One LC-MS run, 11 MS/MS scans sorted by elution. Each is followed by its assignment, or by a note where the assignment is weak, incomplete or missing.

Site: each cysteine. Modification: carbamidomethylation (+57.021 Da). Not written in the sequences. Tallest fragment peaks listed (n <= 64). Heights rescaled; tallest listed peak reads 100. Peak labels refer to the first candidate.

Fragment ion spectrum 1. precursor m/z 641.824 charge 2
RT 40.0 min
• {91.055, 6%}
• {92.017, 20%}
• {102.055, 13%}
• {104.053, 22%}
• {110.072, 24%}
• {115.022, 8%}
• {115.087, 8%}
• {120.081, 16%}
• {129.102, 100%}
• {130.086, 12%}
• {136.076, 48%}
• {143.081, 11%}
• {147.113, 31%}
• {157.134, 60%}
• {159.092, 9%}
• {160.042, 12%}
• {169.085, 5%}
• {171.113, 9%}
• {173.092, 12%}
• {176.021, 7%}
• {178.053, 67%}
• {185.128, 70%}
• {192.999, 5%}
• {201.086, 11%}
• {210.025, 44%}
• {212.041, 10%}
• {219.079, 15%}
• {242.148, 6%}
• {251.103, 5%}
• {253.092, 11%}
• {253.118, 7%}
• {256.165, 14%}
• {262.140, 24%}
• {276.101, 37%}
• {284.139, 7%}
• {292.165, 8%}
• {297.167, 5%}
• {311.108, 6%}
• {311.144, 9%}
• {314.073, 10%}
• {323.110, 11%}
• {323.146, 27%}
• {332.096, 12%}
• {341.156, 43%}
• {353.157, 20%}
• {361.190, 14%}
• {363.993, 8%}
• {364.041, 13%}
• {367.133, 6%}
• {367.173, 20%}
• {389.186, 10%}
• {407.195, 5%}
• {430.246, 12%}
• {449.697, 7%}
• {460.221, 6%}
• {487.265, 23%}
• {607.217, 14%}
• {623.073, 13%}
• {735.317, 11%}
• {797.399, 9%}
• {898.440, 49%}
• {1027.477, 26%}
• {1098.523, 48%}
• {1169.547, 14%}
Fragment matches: y1 +K 147.113, y3 +PW 430.246, y4 +G 487.265, y7 +N(-17.03)NV 797.399, y8 +T 898.440, y9 +E 1027.477, y10 +A 1098.523, y11 +A 1169.547, b2 +LA 185.128, b3 +A 256.165, y1-H2O 129.102, y1-NH3 130.086, a2 157.134, immonium E 102.055, immonium W 159.092
Best candidate: LAAETN(-17.03)NVGPWK
Conf.: 35%
Lower-ranked matches: LAAETNN(-17.03)VGPWK (35%)
Too few site-determining ions to place the modification firmly.

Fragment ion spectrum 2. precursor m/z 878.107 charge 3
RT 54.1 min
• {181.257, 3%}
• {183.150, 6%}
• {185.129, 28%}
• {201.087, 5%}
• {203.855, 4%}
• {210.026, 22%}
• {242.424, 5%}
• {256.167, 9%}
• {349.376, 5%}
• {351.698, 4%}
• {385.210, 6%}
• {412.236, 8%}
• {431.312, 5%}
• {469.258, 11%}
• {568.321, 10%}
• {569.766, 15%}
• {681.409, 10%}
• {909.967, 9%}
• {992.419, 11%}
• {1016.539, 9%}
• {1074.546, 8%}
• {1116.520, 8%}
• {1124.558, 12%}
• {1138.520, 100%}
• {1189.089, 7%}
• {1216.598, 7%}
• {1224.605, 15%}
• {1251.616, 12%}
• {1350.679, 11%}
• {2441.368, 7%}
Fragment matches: y9 1138.520, y9 2+ 569.766, y10 +I 1251.616, y11 +V 1350.679, y15 2+ 909.967, y17 2+ +NV 1016.539, y19 2+ +TN(+0.98) 1124.558, y20 2+ +E 1189.089, y21 2+ +A 1224.605, b2 +LA 185.129, b3 +A 256.167, b4 +E 385.210, internal-AE 201.087, internal-PWK 412.236, internal-GPWK 469.258
Best candidate: LAAETN(+0.98)NVGPWKVIPSQCENYIK
Conf.: 60%
Lower-ranked matches: LAAETNN(+0.98)VGPWKVIPSQCENYIK (25%)
Too few site-determining ions to place the modification firmly.

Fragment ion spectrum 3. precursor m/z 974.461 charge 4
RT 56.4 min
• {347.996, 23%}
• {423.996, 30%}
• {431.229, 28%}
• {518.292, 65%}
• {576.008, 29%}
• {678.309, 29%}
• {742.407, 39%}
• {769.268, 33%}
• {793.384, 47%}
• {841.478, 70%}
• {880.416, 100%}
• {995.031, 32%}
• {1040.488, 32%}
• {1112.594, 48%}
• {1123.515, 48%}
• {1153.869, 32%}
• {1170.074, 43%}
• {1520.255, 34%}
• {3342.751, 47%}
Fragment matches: y6 518.292, y9 +M(+15.99)GA 793.384, y10 +S 880.416, y12 +GW 1123.515, b8 742.407, b9 +V 841.478, b12 +VGD 1112.594, y14-H2O 2+ 678.309, b25-H2O 2+ 1170.074
Best candidate: KASLADVGVVGDLSNEDGNKASAASYYSGWSM(+15.99)GAGSGLGK via the M+2 peak
Conf.: 20%
Lower-ranked matches: KASLADVGVVGDLSN(+0.98)EDGNKASAASYYSGWSM(+15.99)GAGSGLGK via the M+1 peak (20%); KASLADVGVVGDLSNEDGN(+0.98)KASAASYYSGWSM(+15.99)GAGSGLGK via the M+1 peak (20%)
A deamidated peptide is hard to tell from a heavier isotope of the unmodified one.

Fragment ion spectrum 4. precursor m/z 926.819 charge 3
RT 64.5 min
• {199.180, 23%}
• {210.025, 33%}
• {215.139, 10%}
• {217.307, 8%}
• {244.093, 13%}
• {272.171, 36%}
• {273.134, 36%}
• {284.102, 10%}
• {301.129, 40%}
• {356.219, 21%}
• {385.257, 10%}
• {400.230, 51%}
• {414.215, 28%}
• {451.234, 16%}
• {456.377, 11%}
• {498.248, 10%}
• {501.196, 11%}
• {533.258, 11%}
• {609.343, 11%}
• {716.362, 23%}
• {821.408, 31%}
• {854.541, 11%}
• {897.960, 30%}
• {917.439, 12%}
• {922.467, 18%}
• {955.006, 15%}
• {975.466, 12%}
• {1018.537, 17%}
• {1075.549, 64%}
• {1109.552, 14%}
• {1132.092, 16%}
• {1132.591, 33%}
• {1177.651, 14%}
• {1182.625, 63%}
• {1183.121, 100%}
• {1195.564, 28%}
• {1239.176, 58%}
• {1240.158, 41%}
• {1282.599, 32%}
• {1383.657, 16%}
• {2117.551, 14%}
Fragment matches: y4 400.230, y14 2+ 716.362, y17 2+ +YTV 897.960, y19 2+ +QL 1018.537, y20 2+ +N 1075.549, y22 2+ +TI 1182.625, y23 2+ +I 1239.176, b2 +NW 301.129, b3 +I 414.215, b20 2+ 1132.092, b2-NH3 284.102, a2 273.134, internal-IT 215.139, b20 2+ isotope 1132.591, y22 2+ isotope 1183.121
Best candidate: NWITINQLYTVPTRGYALGTDAPGR via the M+1 peak
Conf.: 90%

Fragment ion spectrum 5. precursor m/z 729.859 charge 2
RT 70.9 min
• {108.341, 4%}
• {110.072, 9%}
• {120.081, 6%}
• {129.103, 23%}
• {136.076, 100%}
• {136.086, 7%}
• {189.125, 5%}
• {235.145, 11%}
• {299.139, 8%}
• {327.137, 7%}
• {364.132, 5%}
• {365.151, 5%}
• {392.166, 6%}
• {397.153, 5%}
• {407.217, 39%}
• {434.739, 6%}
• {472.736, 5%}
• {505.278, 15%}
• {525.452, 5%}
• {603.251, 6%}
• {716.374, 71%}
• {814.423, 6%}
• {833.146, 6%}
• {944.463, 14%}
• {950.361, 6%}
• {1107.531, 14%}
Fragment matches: y2 +VA 189.125, b4 505.278, b6 +PN 716.374, b7 2+ +P 407.217, b8 +M 944.463, b8 2+ 472.736, b9 +Y 1107.531, internal-YY-CO 299.139, internal-YY 327.137, internal-PMY 392.166, immonium F 120.081, immonium Y 136.076
Best candidate: (+43.01)-SFKVPNPMYYVA
Conf.: 80%

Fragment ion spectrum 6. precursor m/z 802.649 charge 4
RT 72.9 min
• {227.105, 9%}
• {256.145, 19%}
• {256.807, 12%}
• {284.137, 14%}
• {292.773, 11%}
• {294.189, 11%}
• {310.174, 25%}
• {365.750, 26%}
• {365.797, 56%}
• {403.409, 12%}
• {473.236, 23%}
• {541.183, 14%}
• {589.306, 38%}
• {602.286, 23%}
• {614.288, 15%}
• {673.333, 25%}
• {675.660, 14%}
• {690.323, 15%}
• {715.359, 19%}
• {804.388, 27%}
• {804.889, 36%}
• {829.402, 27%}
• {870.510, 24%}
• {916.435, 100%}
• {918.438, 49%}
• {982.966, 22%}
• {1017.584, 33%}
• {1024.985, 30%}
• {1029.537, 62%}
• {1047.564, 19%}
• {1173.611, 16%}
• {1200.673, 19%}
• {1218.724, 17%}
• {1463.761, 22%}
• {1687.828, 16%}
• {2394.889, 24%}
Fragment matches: y2 +YK 310.174, y3 +Y 473.236, y4 +E 602.286, y5 +I 715.359, y6 +N 829.402, y7 +S 916.435, y8 +L 1029.537, b13 2+ 673.333, b15 2+ +FD 804.388, b17 2+ +ID 918.438, b18 2+ +E 982.966, b19-NH3 2+ 1024.985, b15 2+ isotope 804.889
Best candidate: TVKVGGDGKDAW(+31.99)VFDIDETLLSNIEYYK
Conf.: 35%

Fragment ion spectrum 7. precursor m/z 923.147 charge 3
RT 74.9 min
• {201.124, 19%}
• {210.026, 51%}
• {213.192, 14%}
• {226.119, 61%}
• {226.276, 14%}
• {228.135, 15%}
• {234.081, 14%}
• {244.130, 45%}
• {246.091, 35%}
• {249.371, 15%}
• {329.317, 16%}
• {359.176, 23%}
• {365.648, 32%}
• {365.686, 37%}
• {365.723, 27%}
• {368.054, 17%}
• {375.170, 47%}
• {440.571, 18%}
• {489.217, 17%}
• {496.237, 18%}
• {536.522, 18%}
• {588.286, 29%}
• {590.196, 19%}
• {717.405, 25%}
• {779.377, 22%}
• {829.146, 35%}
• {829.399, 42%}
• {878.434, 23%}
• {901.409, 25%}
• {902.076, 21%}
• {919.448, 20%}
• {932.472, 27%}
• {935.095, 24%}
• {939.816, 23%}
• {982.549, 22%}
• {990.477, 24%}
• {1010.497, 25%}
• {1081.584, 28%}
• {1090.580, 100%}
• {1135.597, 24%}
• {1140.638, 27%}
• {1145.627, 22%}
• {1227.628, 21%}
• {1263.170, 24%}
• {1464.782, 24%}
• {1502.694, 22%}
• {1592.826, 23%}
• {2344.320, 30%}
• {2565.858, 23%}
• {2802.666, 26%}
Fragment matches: y10 1135.597, y13 +SEL 1464.782, y14 +K 1592.826, y19 2+ 1090.580, b2 +(+43.01)-SL 244.130, b3 +M 375.170, b4 +N 489.217, b5 +V 588.286, y2-NH3 201.124, y19-H2O 2+ 1081.584, b2-H2O 226.119, b13-NH3 1502.694, internal-LMN 359.176
Best candidate: (+43.01)-SLMNVPFTLEKSELEAEFIKEAAK
Conf.: 40%

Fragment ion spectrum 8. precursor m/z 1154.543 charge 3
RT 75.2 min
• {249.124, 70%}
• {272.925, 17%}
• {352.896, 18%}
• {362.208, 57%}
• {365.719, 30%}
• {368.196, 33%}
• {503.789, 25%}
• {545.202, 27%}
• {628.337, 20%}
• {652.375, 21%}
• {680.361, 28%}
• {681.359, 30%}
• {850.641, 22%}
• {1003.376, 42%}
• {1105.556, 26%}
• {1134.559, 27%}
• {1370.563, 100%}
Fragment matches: y9 1003.376, y13 1370.563, b2 +TF 249.124, b3 +L 362.208, b20-H2O 2+ 1134.559, internal-PVGN 368.196, internal-PMDNS 545.202
Best candidate: TFLM(+15.99)SDCVVVEIKEPEPVPVGNPMDNSGYGY via the M+2 peak
Conf.: 50%

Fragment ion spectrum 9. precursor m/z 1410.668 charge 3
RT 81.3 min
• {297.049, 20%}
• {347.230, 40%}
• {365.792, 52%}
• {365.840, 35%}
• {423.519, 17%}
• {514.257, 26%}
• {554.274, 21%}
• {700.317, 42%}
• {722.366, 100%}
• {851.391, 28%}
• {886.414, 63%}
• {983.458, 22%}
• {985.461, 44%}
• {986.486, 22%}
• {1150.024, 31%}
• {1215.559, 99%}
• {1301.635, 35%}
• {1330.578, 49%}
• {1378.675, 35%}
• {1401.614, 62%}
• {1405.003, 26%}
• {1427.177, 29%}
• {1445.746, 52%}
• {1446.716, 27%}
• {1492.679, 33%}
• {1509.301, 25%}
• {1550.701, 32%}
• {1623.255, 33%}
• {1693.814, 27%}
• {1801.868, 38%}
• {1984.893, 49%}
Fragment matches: y3 +SIK 347.230, y6 +PYD 722.366, y11 1215.559, y12 +N(+0.98) 1330.578, y13 +A 1401.614, y17 1984.893, y20 2+ +SNI 1150.024, y28 2+ 1623.255, b6 514.257, b8 +DA 700.317, b9 +W 886.414, b10 +V 985.461, y25-NH3 2+ 1427.177, precursor-NH3 3+ 1405.003
Best candidate: VGGDGKDAWVFDIDETLLSNIEYYKAN(+0.98)GYGSEPYDSIK
Conf.: 90%

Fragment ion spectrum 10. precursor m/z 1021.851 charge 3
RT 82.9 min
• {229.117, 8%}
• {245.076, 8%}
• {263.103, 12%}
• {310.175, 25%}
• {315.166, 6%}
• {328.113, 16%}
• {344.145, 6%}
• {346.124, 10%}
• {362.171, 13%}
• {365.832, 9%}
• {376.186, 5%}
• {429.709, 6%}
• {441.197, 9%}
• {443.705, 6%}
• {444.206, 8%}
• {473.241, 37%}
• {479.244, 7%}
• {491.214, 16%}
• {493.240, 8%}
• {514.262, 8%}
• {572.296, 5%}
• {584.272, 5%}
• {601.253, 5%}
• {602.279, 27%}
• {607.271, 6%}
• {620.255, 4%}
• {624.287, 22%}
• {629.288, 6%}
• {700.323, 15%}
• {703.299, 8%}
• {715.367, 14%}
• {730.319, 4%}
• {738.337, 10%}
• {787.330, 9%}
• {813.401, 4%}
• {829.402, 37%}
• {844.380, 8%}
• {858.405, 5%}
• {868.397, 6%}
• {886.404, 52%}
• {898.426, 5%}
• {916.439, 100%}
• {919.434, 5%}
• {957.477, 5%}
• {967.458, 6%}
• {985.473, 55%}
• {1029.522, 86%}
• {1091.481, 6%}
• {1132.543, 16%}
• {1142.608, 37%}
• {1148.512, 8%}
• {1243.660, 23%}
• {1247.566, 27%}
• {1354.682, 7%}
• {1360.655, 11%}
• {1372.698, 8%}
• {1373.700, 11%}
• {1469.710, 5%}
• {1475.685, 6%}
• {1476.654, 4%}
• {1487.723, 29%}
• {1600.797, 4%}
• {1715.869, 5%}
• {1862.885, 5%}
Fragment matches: -
Best candidate: unassigned

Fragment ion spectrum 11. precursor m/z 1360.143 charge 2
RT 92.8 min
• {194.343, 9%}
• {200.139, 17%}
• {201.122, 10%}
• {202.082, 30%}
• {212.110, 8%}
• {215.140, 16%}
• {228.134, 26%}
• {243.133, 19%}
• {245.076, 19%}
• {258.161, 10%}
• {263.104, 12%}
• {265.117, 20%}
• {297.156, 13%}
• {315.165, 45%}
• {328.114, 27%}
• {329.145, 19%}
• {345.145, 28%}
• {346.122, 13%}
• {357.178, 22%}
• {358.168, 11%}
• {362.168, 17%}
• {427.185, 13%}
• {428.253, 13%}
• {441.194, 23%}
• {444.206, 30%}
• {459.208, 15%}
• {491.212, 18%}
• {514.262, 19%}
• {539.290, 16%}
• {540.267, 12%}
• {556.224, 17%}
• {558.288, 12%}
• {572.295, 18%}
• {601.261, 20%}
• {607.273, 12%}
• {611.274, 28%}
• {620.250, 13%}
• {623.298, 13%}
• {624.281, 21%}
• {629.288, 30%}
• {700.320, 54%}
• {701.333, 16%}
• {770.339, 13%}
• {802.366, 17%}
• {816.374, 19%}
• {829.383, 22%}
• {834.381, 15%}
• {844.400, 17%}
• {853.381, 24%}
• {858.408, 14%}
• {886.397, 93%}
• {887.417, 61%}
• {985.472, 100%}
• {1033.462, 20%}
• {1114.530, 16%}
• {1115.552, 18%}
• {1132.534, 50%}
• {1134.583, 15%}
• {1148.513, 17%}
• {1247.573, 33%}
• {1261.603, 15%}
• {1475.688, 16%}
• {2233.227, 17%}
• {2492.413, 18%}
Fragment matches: y2 +YY 345.145, y9 1115.552, b4 329.145, b6 +GK 514.262, b7 +D 629.288, b8 +A 700.320, b9 +W 886.397, b10 +V 985.472, b11 +F 1132.534, b12 +D 1247.573, b12 2+ 624.281, b14 +ID 1475.688, b16 2+ +ET 853.381, y6-H2O 770.339, b7-H2O 611.274, b11-H2O 1114.530, b16-H2O 2+ 844.400, a9 858.408, internal-NI-CO 200.139, internal-LS 201.122, internal-SN 202.082, internal-TL 215.140, internal-NI 228.134, internal-IE 243.133, internal-DE 245.076, internal-FD 263.104, internal-KDA 315.165, internal-DET-H2O 328.114, internal-DET 346.122, internal-NIE 357.178, internal-VFD 362.168, internal-LLSN 428.253, internal-SNIE 444.206, internal-IDET 459.208, internal-FDID 491.212
Best candidate: VGGDGKDAWVFDIDETLLSNIEYY
Conf.: 99%

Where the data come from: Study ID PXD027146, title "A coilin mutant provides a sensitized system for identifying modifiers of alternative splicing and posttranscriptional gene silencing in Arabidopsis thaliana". Source species: Arabidopsis thaliana. The peptides result from digestion with trypsin. Fragmentation by HCD; spectra measured on Q Exactive.